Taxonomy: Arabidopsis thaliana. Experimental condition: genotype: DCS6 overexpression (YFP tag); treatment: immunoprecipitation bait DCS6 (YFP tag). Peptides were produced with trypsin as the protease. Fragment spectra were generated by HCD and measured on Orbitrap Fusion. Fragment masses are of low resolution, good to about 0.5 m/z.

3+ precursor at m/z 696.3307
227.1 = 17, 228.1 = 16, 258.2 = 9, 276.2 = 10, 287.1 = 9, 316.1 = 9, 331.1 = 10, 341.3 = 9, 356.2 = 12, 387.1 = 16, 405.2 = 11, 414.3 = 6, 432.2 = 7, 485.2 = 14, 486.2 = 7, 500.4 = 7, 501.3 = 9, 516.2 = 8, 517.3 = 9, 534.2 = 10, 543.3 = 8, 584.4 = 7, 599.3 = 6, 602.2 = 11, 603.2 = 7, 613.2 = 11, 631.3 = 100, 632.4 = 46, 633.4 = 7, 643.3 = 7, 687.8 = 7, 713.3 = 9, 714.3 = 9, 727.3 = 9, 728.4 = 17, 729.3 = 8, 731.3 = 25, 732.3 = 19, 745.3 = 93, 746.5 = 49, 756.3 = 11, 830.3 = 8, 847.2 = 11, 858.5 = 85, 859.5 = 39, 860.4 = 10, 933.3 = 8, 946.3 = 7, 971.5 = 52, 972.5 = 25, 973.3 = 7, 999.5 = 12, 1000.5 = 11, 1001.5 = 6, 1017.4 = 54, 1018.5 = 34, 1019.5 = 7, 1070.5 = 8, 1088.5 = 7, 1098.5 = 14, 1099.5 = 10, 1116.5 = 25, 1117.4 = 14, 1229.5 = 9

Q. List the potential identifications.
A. {"AVSDQTEGGGDVLLNPEEEK": "99%"}

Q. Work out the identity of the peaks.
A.
b_3+: 258.2
y_2+: 276.2
y_5++: 316.1
y_3-H2O+: 387.1
y_3+: 405.2
b_11-H2O++: 500.4
b_5+: 501.3
y_4-H2O+: 516.2
y_4+: 534.2
b_6+: 602.2
y_5+: 631.3
y_5+ iso1: 632.4
b_7-H2O+: 713.3
y_6-H2O+: 727.3
y_6-NH3+: 728.4
y_6-NH3+ iso1: 729.3
b_7+: 731.3
y_6+: 745.3
y_6+ iso1: 746.5
y_7+: 858.5
y_7+ iso1: 859.5
y_8+: 971.5
y_8+ iso1: 972.5
y_19-H2O++ or b_11-H2O+: 999.5
b_11+: 1017.4
b_11+ iso1: 1018.5
y_9+: 1070.5
b_12-H2O+: 1098.5
b_12-H2O+ iso1: 1099.5
b_12+: 1116.5
b_12+ iso1: 1117.4
b_13+: 1229.5